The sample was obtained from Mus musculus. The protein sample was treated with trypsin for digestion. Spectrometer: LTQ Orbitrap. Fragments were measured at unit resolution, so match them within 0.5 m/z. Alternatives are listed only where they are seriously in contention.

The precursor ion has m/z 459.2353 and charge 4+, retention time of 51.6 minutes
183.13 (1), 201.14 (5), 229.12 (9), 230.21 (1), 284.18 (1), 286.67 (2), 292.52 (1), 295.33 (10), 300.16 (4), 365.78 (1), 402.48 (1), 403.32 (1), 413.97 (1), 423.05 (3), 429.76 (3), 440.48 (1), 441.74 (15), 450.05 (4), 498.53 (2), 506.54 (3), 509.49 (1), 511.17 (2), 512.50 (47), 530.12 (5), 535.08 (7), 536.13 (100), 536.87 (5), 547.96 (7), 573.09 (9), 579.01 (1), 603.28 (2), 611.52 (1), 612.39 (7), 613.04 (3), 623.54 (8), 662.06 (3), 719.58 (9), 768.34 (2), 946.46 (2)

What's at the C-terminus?
Lysine (K)

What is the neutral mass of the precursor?
1832.912 Da, from (m/z − 1.00728) × 4.

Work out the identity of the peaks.
295.33: y4 2+
429.76: y7 2+ +GPD
498.53: y8 2+ +H
547.96: y9 2+ +V
612.39: y10 2+ +E
662.06: y11 2+ +V
441.74: y11 3+
719.58: y12 2+ +D
512.50: y13 3+ +P
536.13: y14 3+ +A
229.12: b2 +VE
300.16: b3 +A
623.54: b12 2+
603.28: y10-H2O 2+
573.09: y15-H2O 3+
201.14: a2

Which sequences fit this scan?
VEAPDVEVHGPDWHLK(+6)
Probability correct: 99%

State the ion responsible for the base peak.
m/z 536.13 is assigned as y14 3+, that is, the last 14 residues (APDVEVHGPDWHLK), charge 3+.

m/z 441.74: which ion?
Ion: y11 3+. m/z: 441.74. Corresponds to the last 11 residues (VEVHGPDWHLK), charge 3+.

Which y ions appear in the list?
y4, y7, y8, y9, y10, y11, y12, y13 and y14.

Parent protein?
AHNAK nucleoprotein (Ahnak, E9Q616), residues 1613 to 1628.